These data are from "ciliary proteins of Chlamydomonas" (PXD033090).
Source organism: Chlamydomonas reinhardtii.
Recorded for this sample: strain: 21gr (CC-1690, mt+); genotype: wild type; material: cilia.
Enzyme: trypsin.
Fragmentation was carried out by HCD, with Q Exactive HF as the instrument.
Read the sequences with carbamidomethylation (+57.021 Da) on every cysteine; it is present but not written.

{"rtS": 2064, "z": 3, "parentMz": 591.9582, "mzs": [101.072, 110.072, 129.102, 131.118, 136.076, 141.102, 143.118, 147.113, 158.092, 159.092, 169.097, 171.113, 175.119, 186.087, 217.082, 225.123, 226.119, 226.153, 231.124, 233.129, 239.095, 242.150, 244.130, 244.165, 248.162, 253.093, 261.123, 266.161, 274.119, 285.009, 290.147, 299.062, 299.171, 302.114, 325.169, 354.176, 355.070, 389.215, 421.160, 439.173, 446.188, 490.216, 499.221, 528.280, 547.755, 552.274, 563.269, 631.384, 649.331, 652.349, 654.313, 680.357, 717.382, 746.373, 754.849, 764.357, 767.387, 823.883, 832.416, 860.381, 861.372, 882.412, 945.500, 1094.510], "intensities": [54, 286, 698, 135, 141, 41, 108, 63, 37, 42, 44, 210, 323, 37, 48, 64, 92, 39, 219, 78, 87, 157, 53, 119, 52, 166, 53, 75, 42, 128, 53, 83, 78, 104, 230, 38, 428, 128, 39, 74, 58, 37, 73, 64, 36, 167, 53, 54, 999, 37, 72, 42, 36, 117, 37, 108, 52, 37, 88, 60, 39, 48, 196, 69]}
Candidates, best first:
* KHDWISDKDPYVDR (high)
Chemical formula: C79H116N22O25
Theoretical neutral mass: 1772.8482 Da
Precursor error: +2.6 ppm
Matched intensity: 41%
Species: Chlamydomonas reinhardtii
Measured neutral mass: 1772.853 Da
Order taken from the database: K1-H2, D3-I5
Fragment ions:
  175.119 y1
  290.147 y2
  389.215 y3
  552.274 y4
  649.331 y5
  325.169 y5 2+
  764.357 y6
  1094.510 y9
  547.755 y9 2+
  754.849 y12 2+
  266.161 b2
  680.357 b5
  767.387 b6
  882.412 b7
  563.269 b9 2+
  158.092 y1-NH3
  439.173 int. HDW
  446.188 int. SDKD
  110.072 immonium H
  136.076 immonium Y
  159.092 immonium W